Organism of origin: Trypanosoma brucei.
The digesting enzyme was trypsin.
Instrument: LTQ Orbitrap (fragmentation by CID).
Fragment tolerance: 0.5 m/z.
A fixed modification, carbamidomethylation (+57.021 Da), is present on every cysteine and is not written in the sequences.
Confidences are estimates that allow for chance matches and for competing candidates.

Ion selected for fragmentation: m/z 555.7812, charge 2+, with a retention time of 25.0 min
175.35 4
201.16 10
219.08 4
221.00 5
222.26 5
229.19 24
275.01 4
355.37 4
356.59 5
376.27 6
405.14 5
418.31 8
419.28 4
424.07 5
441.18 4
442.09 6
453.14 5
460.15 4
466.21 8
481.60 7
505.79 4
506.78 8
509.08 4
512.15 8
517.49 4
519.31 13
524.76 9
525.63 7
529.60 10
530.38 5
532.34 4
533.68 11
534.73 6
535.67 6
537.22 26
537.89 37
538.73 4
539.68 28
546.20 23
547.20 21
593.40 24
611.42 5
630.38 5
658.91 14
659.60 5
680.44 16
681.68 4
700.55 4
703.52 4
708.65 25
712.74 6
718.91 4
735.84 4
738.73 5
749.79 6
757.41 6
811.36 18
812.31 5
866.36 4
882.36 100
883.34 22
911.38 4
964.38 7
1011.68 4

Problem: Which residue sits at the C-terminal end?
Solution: K = lysine.

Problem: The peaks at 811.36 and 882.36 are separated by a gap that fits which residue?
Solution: A residue mass of 71.04, that of alanine (A), matches the observed gap of 71.00.

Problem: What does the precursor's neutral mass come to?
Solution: Evaluating 2 × (m/z − 1.00728) gives 1109.548 Da.

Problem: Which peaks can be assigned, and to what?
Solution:
201.16  a2
229.19  b2
275.01  y2
680.44  y5
811.36  y6
812.31  y6 iso1
882.36  y7
883.34  y7 iso1
964.38  b8

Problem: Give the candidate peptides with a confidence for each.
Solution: VEAMEYIQK [firm]

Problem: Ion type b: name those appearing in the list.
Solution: b2 and b8.

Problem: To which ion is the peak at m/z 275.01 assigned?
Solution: Peak m/z 275.01 -> y2: the last 2 residues (QK), charge 1+.

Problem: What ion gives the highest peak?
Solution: mz=882.36; ion=y7; description=the last 7 residues (AMEYIQK), charge 1+